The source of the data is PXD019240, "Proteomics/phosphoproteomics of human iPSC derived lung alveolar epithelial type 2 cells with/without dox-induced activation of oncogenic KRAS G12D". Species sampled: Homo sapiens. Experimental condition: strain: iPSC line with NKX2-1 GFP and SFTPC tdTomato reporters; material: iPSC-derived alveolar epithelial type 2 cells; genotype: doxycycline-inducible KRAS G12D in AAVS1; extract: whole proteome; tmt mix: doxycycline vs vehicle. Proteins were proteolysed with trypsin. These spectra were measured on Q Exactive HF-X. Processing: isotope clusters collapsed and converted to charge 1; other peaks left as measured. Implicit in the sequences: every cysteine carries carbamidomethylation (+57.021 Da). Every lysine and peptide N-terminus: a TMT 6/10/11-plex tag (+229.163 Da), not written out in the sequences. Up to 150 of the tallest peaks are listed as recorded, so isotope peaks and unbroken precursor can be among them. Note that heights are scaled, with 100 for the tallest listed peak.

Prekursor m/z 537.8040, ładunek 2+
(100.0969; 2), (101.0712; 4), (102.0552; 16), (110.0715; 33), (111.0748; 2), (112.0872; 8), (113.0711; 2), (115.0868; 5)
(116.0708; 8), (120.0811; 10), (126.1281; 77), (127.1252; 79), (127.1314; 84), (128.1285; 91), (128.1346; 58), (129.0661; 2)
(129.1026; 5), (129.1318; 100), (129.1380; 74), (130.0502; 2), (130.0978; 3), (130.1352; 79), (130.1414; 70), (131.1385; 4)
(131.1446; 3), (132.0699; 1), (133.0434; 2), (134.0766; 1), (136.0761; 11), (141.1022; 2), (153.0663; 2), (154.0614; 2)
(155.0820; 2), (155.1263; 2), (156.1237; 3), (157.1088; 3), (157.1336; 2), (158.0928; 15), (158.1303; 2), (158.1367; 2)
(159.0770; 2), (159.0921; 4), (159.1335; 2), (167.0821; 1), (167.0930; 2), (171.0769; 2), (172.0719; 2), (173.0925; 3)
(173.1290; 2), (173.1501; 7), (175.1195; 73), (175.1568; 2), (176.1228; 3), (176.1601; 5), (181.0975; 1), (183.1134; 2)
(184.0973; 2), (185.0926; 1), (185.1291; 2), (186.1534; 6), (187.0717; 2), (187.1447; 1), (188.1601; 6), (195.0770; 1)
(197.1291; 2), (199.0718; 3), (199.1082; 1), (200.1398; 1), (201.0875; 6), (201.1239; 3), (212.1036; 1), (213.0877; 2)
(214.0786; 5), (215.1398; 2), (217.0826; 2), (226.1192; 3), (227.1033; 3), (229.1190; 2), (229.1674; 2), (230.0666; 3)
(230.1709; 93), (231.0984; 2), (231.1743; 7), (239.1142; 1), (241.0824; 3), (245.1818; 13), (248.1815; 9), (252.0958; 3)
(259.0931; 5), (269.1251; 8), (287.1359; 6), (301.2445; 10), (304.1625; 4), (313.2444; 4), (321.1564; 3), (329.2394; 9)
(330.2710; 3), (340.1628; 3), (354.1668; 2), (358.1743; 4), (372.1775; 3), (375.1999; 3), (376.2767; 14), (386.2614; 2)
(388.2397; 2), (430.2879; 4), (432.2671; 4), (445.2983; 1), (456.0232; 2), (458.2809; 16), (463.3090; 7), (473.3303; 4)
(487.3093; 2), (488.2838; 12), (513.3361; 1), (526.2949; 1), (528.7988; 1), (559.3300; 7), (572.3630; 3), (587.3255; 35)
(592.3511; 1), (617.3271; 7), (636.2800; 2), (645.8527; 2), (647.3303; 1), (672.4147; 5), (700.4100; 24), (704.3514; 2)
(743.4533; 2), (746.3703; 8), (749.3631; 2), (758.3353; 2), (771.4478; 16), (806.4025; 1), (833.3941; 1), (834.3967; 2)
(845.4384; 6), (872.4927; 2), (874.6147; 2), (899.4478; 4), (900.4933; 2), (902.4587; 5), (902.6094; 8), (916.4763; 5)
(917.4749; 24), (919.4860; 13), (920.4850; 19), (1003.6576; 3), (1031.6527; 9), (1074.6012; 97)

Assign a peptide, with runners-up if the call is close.
VEELAER
Probability: 0.99
Not ruled out: none

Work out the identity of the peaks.
102.0552 → immonium E
112.0872 → immonium R-17
126.1281 → reporter ion
127.1252 → reporter ion
127.1314 → reporter ion
128.1285 → reporter ion
128.1346 → reporter ion
129.1318 → reporter ion
129.1380 → reporter ion
130.1352 → reporter ion
130.1414 → reporter ion
131.1385 → reporter ion
131.1446 → reporter ion
157.1088 → y1-18
158.0928 → y1-17
175.1195 → y1
176.1228 → y1 isotope
230.1709 → tag ion
231.1743 → tag ion isotope
287.1359 → y2-17
301.2445 → a1
304.1625 → y2
329.2394 → b1
354.1668 → int EEL-18
358.1743 → y3-17
372.1775 → int EEL
375.1999 → y3
430.2879 → a2
458.2809 → b2
488.2838 → y4
528.7988 → parent-18^2+
559.3300 → a3
587.3255 → b3
617.3271 → y5
672.4147 → a4
700.4100 → b4
743.4533 → a5
746.3703 → y6
771.4478 → b5
872.4927 → a6
900.4933 → b6
1074.6012 → parent

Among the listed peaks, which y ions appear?
y1, y2, y3, y4, y5 and y6.

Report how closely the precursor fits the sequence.
The calculated m/z equals 537.8033; accordingly, the error equals +1.4 ppm.

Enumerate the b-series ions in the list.
b1, b2, b3, b4, b5 and b6.